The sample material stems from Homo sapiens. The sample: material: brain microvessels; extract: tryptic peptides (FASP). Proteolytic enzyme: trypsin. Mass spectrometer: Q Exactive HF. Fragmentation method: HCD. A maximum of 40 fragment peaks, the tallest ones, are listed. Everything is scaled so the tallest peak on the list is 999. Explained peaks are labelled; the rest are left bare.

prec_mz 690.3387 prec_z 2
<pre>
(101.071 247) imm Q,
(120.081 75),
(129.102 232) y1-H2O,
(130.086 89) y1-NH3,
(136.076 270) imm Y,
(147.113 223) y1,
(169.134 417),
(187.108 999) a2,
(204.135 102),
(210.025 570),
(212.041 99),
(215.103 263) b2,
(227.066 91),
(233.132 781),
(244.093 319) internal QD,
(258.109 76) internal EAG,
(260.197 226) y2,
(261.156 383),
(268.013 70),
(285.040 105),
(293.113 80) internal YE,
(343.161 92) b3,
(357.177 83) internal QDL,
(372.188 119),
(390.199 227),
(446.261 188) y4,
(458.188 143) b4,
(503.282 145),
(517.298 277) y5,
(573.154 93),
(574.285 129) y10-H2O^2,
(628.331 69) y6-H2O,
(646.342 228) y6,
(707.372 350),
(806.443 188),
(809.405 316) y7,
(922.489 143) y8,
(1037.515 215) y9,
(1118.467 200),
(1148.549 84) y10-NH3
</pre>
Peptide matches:
1. DVQDLYEAGELK	0.99
Modifications: none
Precursor mass error: +0.9 ppm
Bonds covered: 9 of 11
Protein match: Annexin A6 (ANXA6, P08133)
Organism: Homo sapiens
Order taken from the database: D1-V2, G9-E10